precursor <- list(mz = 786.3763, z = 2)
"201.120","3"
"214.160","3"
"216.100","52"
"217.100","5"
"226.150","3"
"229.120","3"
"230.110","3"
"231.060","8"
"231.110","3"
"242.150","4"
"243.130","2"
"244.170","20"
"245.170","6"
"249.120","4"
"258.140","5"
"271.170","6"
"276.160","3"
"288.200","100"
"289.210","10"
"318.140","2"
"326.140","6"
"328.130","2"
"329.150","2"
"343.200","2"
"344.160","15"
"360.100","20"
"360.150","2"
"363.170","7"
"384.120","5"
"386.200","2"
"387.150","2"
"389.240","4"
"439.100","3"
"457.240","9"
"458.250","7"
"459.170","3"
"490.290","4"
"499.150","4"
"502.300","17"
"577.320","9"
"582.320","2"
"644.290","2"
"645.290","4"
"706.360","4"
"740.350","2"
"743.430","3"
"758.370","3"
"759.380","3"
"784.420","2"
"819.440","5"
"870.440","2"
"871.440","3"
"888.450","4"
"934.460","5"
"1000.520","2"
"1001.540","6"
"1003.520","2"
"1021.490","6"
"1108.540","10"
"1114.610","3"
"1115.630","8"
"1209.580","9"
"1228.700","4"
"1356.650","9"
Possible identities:
  SQFTSSDLESTLEK: high, 99%
Modifications: none | Theoretical neutral mass: 1570.7362 Da | Precursor mass error: +1.1 ppm | Species: Rattus norvegicus | Observed mass: 1570.738 Da | Cleavage: one end was not made by the enzyme | Order not shown by the fragments: S1-Q2, E13-K14
Annotated peaks:
y2 276.160
y3 389.240
y4 490.290
y5 577.320
y6 706.360
y7 819.440
y8 934.460
y9 1021.490
y10 1108.540
y11 1209.580
y12 1356.650
b2 216.100
b3 363.170
y2-H2O 258.140

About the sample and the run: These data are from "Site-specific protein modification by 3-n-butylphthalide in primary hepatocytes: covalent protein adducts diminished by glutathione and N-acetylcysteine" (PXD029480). The material is from Rattus norvegicus. The peptides result from digestion with trypsin. The instrument in this experiment was Q Exactive HF-X.